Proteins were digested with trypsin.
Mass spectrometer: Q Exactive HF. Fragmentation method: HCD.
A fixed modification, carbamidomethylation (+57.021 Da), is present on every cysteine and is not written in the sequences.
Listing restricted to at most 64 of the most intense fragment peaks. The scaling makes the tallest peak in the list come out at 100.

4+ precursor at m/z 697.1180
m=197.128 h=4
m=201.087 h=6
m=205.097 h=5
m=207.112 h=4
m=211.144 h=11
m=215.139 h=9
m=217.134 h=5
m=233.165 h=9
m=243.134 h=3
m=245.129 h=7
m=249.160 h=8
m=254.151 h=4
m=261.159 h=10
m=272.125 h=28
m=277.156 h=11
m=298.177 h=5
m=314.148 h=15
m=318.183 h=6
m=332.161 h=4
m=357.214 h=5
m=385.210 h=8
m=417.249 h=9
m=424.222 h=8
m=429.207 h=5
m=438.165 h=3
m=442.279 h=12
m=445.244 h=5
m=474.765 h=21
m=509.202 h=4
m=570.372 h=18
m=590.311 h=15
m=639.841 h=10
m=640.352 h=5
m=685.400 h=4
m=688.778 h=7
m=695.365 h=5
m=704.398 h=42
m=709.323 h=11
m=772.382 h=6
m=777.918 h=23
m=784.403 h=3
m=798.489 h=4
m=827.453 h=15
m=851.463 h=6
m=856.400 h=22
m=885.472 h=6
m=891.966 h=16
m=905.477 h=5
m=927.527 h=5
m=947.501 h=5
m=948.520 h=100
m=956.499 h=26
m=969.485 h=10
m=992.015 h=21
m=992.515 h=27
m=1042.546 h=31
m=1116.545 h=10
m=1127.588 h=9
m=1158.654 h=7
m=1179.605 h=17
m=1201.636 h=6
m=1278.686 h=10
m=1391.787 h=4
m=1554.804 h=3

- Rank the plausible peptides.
  AAELFGLTAEEVYLVHDELDKPLGR, 99%

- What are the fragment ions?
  {"y9": 1042.546, "b3": 272.125, "y17(2+) 13C": 992.515, "y16(2+)": 956.499, "y13(2+)": 777.918, "y17(2+)": 992.015, "y5": 570.372, "y10": 1179.605, "y15(2+)": 891.966, "y10(2+)": 590.311, "y14(2+)": 827.453, "y4": 442.279, "y11": 1278.686, "y11(2+)": 639.841, "y20(2+)": 1127.588, "b4": 385.210, "int LFG": 318.183, "y18(3+)": 695.365, "y8": 927.527, "y24(3+)": 905.477, "a4": 357.214, "y16-18(2+)": 947.501, "y7": 798.489, "y6": 685.400, "y12": 1391.787}

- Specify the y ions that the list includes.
  y4, y5, y6, y7, y8, y9, y10, y11, y12, y13, y14, y15, y16, y17, y18, y20 and y24.

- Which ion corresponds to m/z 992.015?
  The peak at m/z 992.015 is y17(2+): the last 17 residues (AEEVYLVHDELDKPLGR), charge 2+.

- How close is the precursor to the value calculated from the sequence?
  With a calculated m/z of 697.1156, the error comes to +3.4 ppm.

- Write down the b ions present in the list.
  b3 and b4.